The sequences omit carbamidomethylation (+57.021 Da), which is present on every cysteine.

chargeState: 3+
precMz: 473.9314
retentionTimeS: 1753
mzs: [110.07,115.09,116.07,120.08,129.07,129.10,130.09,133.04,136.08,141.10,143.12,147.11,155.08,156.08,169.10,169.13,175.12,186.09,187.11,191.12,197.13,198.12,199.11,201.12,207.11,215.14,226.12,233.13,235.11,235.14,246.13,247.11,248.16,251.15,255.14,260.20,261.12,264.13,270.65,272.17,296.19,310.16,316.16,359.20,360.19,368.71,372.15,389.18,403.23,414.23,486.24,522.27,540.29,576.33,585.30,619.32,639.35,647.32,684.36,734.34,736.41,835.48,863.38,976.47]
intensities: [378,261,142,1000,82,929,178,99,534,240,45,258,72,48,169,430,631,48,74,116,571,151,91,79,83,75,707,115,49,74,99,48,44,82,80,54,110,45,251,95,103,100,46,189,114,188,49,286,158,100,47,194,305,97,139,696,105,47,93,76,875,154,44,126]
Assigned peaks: 110.07 H immonium, 136.08 Y immonium, 169.13 int. PV-CO, 175.12 y1, 197.13 int. PV, 198.12 a2, 226.12 b2, 233.13 int. YP-CO, 251.15 int. HL, 261.12 int. YP, 270.65 y4++, 296.19 int. PVV, 360.19 y6-NH3++, 368.71 y6++, 372.15 b3-NH3, 389.18 b3, 403.23 y3, 540.29 y4, 585.30 b5, 639.35 y5, 684.36 b6, 736.41 y6, 835.48 y7
Interpretation: PQYPVVPVHLDR, probability 99%
Elemental formula: C66H102N18O17
Monoisotopic mass: 1418.7670 Da
Precursor mass error: +3.8 ppm
Measured neutral mass: 1418.772 Da
Order not shown by the fragments: P1-Q2, P4-V5, L10-D11

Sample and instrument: Species sampled: Homo sapiens. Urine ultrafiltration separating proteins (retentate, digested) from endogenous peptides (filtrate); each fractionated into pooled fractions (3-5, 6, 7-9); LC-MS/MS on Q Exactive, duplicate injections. Conditions of this sample: material: urine; clinical group: healthy; extract: protein fraction (ultrafiltration retentate, digested); fraction: fraction 6; method: LC-MS/MS, Q Exactive. Fragmentation used: HCD.